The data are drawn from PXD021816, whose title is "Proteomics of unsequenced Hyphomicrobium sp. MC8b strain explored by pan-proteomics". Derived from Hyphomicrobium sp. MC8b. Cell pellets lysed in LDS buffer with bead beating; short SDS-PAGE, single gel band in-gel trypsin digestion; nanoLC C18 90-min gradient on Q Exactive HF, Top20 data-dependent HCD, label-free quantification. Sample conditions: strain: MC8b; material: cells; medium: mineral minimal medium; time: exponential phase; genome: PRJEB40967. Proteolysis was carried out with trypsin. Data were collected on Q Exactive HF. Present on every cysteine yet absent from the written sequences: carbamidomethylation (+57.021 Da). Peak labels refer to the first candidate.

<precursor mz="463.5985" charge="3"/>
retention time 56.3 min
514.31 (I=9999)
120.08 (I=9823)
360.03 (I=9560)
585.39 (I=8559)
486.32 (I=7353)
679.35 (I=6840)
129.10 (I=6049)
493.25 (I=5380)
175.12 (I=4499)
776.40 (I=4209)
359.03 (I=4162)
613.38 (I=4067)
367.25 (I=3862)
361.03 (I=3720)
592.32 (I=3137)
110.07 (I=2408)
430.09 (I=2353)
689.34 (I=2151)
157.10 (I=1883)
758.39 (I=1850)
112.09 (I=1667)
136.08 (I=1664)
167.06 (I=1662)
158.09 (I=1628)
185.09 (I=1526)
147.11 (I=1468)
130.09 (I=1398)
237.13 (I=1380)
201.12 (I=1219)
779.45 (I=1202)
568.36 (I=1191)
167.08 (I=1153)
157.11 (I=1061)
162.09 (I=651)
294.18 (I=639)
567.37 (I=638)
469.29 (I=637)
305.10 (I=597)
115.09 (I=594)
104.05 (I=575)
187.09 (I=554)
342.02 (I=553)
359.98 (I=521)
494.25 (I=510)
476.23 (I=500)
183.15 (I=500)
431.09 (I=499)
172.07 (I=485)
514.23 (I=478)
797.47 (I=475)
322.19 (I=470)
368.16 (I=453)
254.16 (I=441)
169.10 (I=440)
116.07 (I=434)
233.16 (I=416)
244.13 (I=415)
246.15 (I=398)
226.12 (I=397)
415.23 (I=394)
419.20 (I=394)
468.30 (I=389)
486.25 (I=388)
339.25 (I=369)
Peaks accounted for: 112.09 [Imm-R-NH3] | 120.08 [Imm-F] | 129.10 [internal VG-CO] | 157.10 [internal VG] | 157.11 [y1-H2O+] | 158.09 [y1-NH3+] | 167.08 [internal PS-H2O] | 172.07 [internal GN] | 175.12 [y1+] | 185.09 [internal PS] | 226.12 [internal SVG-H2O] | 237.13 [b2-NH3+] | 244.13 [internal SVG] | 254.16 [b2+] | 322.19 [y2+] | 339.25 [a3+] | 367.25 [b3+] | 419.20 [y3-NH3+] | 476.23 [y4-NH3+] | 486.32 [a4+] | 493.25 [y4+] | 514.31 [b4+] | 585.39 [a5+] | 592.32 [y5+] | 613.38 [b5+] | 679.35 [y6+] | 758.39 [y7-H2O+] | 776.40 [y7+] | 779.45 [b7-H2O+] | 797.47 [b7+]
Assignment: RPIFVPSVGNFR - almost certain
Mods: none; Monoisotopic mass: 1387.7725 Da; Intensity explained: 67%; Cleavages seen: 9 of 11; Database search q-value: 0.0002; Source protein: N-acetyl-gamma-glutamyl-phosphate reductase (argC, A0A1I7ND46); Residues: 203-214; Observed mass: 1387.774 Da